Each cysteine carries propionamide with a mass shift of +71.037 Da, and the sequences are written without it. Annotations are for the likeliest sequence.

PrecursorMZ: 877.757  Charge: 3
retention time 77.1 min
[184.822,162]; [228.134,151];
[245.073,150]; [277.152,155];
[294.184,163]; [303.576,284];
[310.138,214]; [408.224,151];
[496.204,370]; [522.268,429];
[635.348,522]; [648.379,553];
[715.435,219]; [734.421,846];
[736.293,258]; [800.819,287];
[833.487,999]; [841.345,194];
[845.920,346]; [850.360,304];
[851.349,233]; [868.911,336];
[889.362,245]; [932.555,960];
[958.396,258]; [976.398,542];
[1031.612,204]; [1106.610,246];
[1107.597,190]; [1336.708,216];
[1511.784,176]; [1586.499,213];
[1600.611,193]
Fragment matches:
228.134,int(LN)
277.152,b2
294.184,y2
310.138,int(PPD)
408.224,y3
496.204,int(PPDAD)
522.268,y4
635.348,y5
734.421,y6
736.293,b14++
800.819,b15++
833.487,y7
841.345,b16-H2O++
850.360,b16++
889.362,b8
932.555,y8
958.396,b9-H2O
976.398,b9
1031.612,y9
1600.611,b15
What it could be:
1) IYSHDGTDSPPDADEVVVVLNNFK - 0.99
Modified residues: none | Formula: C116H175N29O41 | Matched intensity: 69% | Bond coverage: 12 of 23 | Source protein: UDP-glucose ceramide glucosyltransferase-like 1 (UGGT1, A0AAA9TE87) | Position in protein: 1188-1211 | Measured neutral mass: 2630.249 Da | Stretches of unproven order: I1-Y2, S3-D8, P10-D14, F23-K24

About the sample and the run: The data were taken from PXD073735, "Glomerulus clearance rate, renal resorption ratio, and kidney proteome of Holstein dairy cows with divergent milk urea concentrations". Species sampled: Bos taurus. Conditions of this sample: strain: German Holstein; material: kidney cortex and medulla; medium: total mixed ration, 15% crude protein. Digest: trypsin. Spectrometer: Q Exactive HF.